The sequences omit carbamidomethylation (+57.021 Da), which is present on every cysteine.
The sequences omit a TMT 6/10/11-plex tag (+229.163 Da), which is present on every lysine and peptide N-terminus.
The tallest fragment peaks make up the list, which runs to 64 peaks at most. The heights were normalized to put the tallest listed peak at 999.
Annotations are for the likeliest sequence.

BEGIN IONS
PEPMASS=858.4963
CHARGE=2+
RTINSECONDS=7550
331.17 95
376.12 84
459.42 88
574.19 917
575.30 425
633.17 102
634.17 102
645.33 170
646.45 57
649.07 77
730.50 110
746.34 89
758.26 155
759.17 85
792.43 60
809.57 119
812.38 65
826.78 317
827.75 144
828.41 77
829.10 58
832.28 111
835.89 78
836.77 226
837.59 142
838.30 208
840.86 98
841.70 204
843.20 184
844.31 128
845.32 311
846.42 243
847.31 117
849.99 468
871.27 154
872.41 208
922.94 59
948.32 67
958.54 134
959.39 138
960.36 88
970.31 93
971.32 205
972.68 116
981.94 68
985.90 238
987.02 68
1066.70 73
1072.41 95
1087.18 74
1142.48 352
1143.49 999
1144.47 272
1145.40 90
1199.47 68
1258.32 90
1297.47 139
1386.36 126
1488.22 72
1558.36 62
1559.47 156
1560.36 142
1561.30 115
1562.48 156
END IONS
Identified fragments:
y6 633.17
y7 746.34
y8 845.32
y9 958.54
y11 1142.48
b1 331.17
b3 574.19
b4 645.33
b5 758.26
b6 871.27
b7 970.31
y8-17 828.41
b8-17 1066.70
b3 M+1 575.30
b4 M+1 646.45
b5 M+1 759.17
Match: TQDALIVLNVSGTR, 0.99
Mods: only the fixed ones | Formula: C71[13C]4H131N20[15N]O24 | Bonds covered: 7 of 13 | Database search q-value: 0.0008 | Residues whose order the peaks leave open: Q2-D3, N9-R14

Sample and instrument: The study's record names Homo sapiens and Mus musculus. Experimental condition: material: hippocampus; tmt channels: Ubqln2 knockout and wild type littermates mixed; method: TMT10-plex SPS-MS3, Orbitrap Fusion; fraction: 10. Proteins were cut into peptides with trypsin. The experiment used CID for fragmentation. Low-resolution MS/MS; allow 0.5 m/z on fragment masses.